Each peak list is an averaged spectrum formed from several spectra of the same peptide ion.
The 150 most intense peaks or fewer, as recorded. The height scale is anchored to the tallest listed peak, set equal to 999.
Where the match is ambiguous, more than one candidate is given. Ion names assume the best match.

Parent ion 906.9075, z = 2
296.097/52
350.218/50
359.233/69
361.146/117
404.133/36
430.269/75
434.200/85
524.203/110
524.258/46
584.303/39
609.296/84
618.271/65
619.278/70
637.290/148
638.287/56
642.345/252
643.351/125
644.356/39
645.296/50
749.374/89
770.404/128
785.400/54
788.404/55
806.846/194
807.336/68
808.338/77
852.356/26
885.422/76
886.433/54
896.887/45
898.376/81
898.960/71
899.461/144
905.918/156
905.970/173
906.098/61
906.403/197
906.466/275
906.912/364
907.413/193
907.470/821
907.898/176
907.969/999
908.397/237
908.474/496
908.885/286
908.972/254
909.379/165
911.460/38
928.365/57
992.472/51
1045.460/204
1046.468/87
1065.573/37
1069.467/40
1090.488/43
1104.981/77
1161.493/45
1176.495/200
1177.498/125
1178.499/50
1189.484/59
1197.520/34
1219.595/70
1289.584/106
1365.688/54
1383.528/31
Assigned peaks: y3 +ALR (359.233); y4 +A (430.269); y6 +PD (642.345); y7 +Q (770.404); y8 +D (885.422); y9 +C[+57.0215] (1045.460); y10 +M (1176.495); y11 +L (1289.584); y11++ (645.296); y13++ +C[+57.0215]Y (806.846); b3 +SLC[+57.0215] (361.146); b4 +Y (524.203); b5 +L (637.290); b7 +MC[+57.0215] (928.365); b11 (1383.528); y8-H2O++ (434.200); b5-H2O (619.278); a5 (609.296); precursor-NH3++ (898.376); b5 isotope (638.287); y6 isotope (643.351); y6 2nd isotope (644.356); y13++ isotope (807.336); y8 isotope (886.433); y9 isotope (1046.468); y10 isotope (1177.498); y10 2nd isotope (1178.499)
What it could be:
1) SLC[+57.0215]YLMC[+57.0215]DQPDAALR | 99%
PTMs: carbamidomethylation on C3 and carbamidomethylation on C7 | Monoisotopic mass: 1811.8005 Da | Matched intensity: 30% | Order not fixed by the main ion series: S1-L2, P10-D11, A13-R15

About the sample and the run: The material is from Zea mays. Fragmentation by CID.